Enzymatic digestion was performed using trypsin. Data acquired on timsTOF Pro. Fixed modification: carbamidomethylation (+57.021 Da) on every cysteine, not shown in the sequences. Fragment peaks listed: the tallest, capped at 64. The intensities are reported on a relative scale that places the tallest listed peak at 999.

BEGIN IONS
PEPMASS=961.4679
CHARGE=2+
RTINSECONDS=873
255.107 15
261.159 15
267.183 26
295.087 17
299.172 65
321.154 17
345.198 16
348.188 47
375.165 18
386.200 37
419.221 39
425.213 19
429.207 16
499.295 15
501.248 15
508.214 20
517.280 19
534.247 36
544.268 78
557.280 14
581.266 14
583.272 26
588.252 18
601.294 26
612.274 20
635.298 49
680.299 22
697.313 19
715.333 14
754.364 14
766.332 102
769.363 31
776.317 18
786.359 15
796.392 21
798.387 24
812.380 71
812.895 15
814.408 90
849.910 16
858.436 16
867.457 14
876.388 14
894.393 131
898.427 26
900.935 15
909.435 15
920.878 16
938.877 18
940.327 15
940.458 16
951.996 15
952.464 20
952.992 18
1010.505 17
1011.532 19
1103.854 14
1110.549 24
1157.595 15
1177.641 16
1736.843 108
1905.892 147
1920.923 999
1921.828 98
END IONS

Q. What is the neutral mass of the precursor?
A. Take the m/z, subtract 1.00728, multiply what remains by 2, and you get 1920.921 Da.

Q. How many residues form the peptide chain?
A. Residue count: 19.

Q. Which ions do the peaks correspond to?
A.
261.159 → y_2
348.188 → y_3
419.221 → y_4
534.247 → y_5
635.298 → y_6
766.332 → y_7
894.393 → y_8
812.380 → y_16^2
1736.843 → y_17
299.172 → b_3
386.200 → b_4
544.268 → b_6
601.294 → b_7
715.333 → b_8
814.408 → b_9
876.388 → y_8-H2O
425.213 → b_5-H2O
583.272 → b_7-H2O
697.313 → b_8-H2O
796.392 → b_9-H2O
898.427 → b_10-NH3
952.464 → prec-H2O^2

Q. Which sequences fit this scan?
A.
- NAISGTGNVTIQMTDASNK | 99%

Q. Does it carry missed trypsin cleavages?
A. No.

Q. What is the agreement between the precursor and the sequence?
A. That is an error of +0.1 ppm, since the calculated m/z is 961.4678.

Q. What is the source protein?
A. Outer membrane autotransporter barrel domain protein (Amuc_0687, B2UPY9), residues 67 to 85.

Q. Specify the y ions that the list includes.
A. y2, y3, y4, y5, y6, y7, y8, y16 and y17.